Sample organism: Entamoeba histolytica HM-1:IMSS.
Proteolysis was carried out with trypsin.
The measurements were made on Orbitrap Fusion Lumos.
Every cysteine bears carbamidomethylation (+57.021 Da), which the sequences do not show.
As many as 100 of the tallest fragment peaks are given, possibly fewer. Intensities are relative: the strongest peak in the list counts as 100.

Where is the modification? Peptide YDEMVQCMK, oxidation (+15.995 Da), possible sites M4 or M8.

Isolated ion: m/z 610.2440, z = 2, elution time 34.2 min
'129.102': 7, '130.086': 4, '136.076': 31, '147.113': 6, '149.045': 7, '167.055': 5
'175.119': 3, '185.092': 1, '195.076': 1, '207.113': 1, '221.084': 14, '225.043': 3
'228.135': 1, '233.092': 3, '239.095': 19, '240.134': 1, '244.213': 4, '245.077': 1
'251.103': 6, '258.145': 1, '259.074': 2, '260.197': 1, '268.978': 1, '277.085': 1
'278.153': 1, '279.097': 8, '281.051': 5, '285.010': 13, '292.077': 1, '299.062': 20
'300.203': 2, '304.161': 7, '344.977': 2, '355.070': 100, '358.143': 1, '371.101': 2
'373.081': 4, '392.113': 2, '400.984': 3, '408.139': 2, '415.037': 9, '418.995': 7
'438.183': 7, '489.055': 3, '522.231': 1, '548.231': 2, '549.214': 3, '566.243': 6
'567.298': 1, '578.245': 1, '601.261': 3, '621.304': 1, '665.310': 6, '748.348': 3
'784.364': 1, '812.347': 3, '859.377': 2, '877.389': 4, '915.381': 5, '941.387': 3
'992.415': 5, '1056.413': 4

The modified site is M4, giving YDEM(ox)VQCMK. The ions y3 at 438.183, y4 at 566.243 and y5 at 665.310 fit M4 and not M8.

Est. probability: 0.99
Ion assignments: {"y1-H2O": 129.102, "y1-NH3": 130.086, "immonium Y": 136.076, "y1": 147.113, "a2": 251.103, "y2": 278.153, "b2": 279.097, "internal DEM(ox)": 392.113, "b3": 408.139, "y3": 438.183, "y4-H2O": 548.231, "y4-NH3": 549.214, "y4": 566.243, "precursor-CH4SO^2": 578.245, "y5": 665.310, "y6-CH4SO": 748.348, "y6": 812.347, "y7-CH4SO": 877.389, "y7": 941.387, "y8-CH4SO": 992.415, "y8": 1056.413}